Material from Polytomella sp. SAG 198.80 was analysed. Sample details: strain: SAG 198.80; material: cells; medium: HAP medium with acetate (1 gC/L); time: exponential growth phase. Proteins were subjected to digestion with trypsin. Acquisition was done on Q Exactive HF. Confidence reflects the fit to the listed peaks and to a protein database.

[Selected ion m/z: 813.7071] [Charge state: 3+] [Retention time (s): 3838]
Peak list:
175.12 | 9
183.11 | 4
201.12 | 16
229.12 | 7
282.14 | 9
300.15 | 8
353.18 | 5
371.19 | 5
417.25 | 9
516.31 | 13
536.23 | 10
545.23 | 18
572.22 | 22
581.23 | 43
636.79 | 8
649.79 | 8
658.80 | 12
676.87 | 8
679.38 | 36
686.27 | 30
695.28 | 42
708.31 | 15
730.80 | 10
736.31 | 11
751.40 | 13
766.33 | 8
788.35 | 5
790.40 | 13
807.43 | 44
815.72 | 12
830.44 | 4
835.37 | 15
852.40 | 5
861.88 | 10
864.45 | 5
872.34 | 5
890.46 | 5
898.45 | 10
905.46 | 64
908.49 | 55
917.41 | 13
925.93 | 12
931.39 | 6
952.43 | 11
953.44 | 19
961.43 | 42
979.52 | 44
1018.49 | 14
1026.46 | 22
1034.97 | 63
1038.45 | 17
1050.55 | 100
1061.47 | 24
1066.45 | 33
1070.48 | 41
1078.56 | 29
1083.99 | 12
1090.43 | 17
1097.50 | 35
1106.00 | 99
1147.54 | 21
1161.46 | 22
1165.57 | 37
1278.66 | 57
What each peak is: [(175.12, "y1 +R"), (417.25, "y3 +LE"), (516.31, "y4 +V"), (679.38, "y5 +Y"), (807.43, "y6 +Q"), (908.49, "y7 +T"), (979.52, "y8 +A"), (1050.55, "y9 +A"), (1165.57, "y10 +D"), (1278.66, "y11 +L"), (788.35, "y14++ +GSD[+37.9469]"), (861.88, "y15++ +F"), (961.43, "y17++ +AQ"), (1034.97, "y18++ +F"), (1070.48, "y19++ +A"), (1106.00, "y20++ +A"), (229.12, "b2 +EV"), (300.15, "b3 +A"), (371.19, "b4 +A"), (1161.46, "b11"), (790.40, "y6-NH3"), (890.46, "y7-H2O"), (917.41, "y16-NH3++"), (952.43, "y17-H2O++"), (1026.46, "y18-NH3++"), (1061.47, "y19-H2O++"), (282.14, "b3-H2O"), (353.18, "b4-H2O"), (201.12, "a2")]
Leading candidate: EVAAFAQFGSDLDAATQYVLER plus a calcium ion in place of two protons (+37.947 Da), site not determined
Confidence in the match: 0.90
From protein: ATP synthase subunit alpha (PPAR00522_LOCUS16928, A0A7S0V9Y1)
Position in protein: 455-476